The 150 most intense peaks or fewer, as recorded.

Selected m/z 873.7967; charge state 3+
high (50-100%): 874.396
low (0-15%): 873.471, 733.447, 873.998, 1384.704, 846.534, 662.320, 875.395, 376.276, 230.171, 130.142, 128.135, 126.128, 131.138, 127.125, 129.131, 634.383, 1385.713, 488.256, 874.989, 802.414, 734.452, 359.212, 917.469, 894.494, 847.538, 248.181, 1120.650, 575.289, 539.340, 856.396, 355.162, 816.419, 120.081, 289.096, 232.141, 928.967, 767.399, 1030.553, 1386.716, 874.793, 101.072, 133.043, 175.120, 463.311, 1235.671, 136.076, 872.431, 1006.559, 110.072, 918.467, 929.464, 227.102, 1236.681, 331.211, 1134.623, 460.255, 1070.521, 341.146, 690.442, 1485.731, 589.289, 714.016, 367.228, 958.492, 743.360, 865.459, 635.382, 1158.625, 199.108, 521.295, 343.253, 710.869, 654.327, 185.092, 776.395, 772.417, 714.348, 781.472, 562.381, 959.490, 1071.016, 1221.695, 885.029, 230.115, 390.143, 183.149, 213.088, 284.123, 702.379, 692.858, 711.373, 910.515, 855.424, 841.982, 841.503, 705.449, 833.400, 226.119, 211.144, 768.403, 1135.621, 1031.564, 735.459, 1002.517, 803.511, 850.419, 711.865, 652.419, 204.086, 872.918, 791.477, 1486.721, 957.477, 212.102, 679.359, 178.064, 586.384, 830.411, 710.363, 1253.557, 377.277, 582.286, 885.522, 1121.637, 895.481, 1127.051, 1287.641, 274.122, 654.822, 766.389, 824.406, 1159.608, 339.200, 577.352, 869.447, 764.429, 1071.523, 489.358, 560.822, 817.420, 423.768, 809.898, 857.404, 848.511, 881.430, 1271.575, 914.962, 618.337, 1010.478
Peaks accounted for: y1 (175.120); y2 (232.141); y3 (331.211); y4 (460.255); y5 (589.289); y6 (702.379); y7 (816.419); y8 (917.469); y9 (1030.553); y10 (1158.625); y11 (1287.641); y12 (1384.704); y12++ (692.858); y13 (1485.731); b3 (521.295); b4 (634.383); b5 (733.447); b6 (846.534); b7 (1006.559); b8 (1134.623); b9 (1235.671); a5 (705.449); internal PEQ (355.162); internal C(+57.02)QT (390.143); imm Q (101.072); imm C(cam) (133.043); imm Y (136.076); intact tag (230.171); reporter (126.128); reporter (127.125); reporter (128.135); reporter (129.131); reporter (130.142); reporter (131.138); b4 isotope (635.382); b5 isotope (734.452); b5 2nd isotope (735.459); y7 isotope (817.420); b6 isotope (847.538); y8 isotope (918.467); y9 isotope (1031.564); b8 isotope (1135.621); b9 isotope (1236.681); y12 isotope (1385.713); y12 2nd isotope (1386.716)
Proposed peptide: (+229.16)-YGALVIC(+57.02)QTPEQITNLEEVGR
Confidence: 99%
Theoretical neutral mass: 2618.3577 Da | Precursor mass error: +4.0 ppm | Protein match: Elongation factor Ts, mitochondrial (Tsfm, Q9QYU2) | Species: Rattus norvegicus

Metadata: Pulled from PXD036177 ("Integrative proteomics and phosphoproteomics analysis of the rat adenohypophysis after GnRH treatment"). Taxonomy: Rattus norvegicus. Experimental condition: material: adenohypophysis; multiplexed conditions: negative control and GnRH (gonadorelin) treated. Enzymatic digestion was performed using trypsin. Mass spectrometer Q Exactive HF, fragmentation HCD.